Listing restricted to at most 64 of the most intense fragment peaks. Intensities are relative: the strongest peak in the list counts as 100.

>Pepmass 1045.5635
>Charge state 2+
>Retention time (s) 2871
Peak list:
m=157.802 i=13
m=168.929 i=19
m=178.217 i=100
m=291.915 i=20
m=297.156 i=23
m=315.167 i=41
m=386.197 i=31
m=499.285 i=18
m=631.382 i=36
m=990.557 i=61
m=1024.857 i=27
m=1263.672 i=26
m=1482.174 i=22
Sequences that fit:
* ISNLALQSGTDPYVSVALGGK - probable, 90%
Mods: none
Formula: C92H152N24O31
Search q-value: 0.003
Measured neutral mass: 2089.112 Da
Residues whose order the peaks leave open: I1-N3, L4-A5, L6-S8, G9-D11, P12-V14, S15-K21
Marked peaks:
mz,ion
297.156,b3-H2O
315.167,b3
499.285,b5
631.382,y7
990.557,y10
1263.672,y13

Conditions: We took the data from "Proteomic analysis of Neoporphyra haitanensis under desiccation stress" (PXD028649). This sample is of Pyropia haitanensis origin. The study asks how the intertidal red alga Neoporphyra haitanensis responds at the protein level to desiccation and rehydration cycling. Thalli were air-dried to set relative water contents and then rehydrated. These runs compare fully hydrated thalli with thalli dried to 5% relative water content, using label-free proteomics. Conditions of this sample: material: thalli; treatment: hydrated (control). Digestion: trypsin. Setup: Orbitrap Fusion Lumos, HCD.